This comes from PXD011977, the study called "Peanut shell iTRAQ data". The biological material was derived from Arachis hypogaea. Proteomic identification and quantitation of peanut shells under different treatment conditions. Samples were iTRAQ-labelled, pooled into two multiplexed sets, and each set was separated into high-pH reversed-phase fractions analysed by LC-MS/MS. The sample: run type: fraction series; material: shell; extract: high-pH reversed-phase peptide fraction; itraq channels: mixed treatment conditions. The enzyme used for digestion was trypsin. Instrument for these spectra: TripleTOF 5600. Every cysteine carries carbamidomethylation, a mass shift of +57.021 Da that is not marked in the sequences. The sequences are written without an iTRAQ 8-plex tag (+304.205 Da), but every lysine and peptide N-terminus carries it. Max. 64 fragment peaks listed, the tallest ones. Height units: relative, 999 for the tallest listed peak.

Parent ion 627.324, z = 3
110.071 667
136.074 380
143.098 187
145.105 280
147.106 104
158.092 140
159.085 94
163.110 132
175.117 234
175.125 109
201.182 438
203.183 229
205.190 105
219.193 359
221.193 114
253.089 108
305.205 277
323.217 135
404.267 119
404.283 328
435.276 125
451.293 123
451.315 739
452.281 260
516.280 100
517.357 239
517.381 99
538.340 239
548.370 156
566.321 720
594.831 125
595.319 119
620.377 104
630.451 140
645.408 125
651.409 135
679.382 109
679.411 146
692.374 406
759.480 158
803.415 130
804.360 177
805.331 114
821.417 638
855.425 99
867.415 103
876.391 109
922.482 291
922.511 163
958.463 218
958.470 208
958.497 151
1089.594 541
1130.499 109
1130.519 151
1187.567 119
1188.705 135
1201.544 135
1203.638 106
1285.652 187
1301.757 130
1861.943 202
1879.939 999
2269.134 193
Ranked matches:
- FNLAGN[Deamidated]HEQEFLR | almost certain
Modified residues: deamidation on N6 | Formula: C77[13C]7H126N23[15N]O25 | Theoretical neutral mass: 1878.9531 Da | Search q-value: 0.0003 | Precursor neutral mass: 1878.950 Da | Order taken from the database: G5-N6, Q9-E10, F11-L12
Peak assignments:
imm. H: 110.07
y1-NH3: 158.09
y1: 175.12
y3: 435.28
b1: 452.28
b2: 566.32
a3: 651.41
b3: 679.41
y5: 692.37
y6-H2O: 803.42
y6: 821.42
b6: 922.48
y7: 958.47
y9: 1130.52
y10: 1201.54